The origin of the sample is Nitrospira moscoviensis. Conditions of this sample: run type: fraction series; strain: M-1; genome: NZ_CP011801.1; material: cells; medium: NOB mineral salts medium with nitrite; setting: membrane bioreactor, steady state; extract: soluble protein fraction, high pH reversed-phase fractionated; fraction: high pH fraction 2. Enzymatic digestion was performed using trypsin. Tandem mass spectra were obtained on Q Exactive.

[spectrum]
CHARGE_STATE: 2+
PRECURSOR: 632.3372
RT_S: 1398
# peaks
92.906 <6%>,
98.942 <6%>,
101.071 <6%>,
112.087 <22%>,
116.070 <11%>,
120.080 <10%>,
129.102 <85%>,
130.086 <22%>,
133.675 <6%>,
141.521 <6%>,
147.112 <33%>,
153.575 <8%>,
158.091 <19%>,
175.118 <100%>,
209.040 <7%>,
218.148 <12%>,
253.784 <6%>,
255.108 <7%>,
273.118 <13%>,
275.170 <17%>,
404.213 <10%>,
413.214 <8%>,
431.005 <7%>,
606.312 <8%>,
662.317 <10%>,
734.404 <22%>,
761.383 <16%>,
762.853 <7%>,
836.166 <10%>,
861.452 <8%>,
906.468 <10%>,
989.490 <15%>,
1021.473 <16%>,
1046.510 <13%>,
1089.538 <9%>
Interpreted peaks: y1 +K (147.112), y2 +A (218.148), y3 +G (275.170), y4 +E (404.213), b6 (662.317), b7 +V (761.383), b9 +VE (989.490), b10 +G (1046.510), y1-H2O (129.102), y1-NH3 (130.086), immonium R-NH3 (112.087), immonium F (120.080)
Best candidate: TREGAFVVEGAK - secure
PTMs: none | Chemical formula: C55H90N16O18 | Monoisotopic mass: 1262.6619 Da | Explained intensity: 47% | Cleavages seen: 6 of 11 | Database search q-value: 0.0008 | Protein: Putative 23S rRNA methyltransferase RlmB (NITMOv2_3165, A0A0K2GFD9) | Taxon: Nitrospira moscoviensis | Observed mass: 1262.660 Da | Order taken from the database: T1-F6